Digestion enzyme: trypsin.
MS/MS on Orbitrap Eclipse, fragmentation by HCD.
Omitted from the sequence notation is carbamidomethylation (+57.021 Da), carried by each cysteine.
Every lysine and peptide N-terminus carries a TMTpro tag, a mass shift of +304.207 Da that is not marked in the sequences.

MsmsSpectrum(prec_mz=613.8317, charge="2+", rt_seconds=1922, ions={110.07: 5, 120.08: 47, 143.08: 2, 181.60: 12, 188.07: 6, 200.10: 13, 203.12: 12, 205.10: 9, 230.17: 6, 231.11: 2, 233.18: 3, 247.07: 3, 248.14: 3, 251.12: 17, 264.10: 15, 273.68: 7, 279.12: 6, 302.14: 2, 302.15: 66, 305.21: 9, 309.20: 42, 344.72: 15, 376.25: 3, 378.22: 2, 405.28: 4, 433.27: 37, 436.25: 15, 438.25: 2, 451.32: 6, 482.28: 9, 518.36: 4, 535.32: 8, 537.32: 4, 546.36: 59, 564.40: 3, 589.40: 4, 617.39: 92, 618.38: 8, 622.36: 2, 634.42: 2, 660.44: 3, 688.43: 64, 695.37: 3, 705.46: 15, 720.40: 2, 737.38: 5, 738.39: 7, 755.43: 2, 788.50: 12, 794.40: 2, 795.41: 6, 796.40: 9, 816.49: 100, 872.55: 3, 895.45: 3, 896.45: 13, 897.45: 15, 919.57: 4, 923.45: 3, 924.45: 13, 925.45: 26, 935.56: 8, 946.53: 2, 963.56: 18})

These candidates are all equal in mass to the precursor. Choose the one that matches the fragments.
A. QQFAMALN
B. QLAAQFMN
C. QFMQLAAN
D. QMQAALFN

B, namely QLAAQFMN.

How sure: 0.99
Interpreted peaks: 120.08 [imm(F)] | 143.08 [int(AA)] | 200.10 [int(AQ)] | 247.07 [y2-NH3] | 251.12 [int(FM-CO)] | 264.10 [y2] | 279.12 [int(FM)] | 305.21 [cleaved tag] | 405.28 [a1] | 433.27 [b1] | 518.36 [a2] | 546.36 [b2] | 589.40 [a3] | 617.39 [b3] | 660.44 [a4] | 688.43 [b4] | 788.50 [a5] | 816.49 [b5] | 935.56 [a6] | 946.53 [b6-NH3] | 963.56 [b6]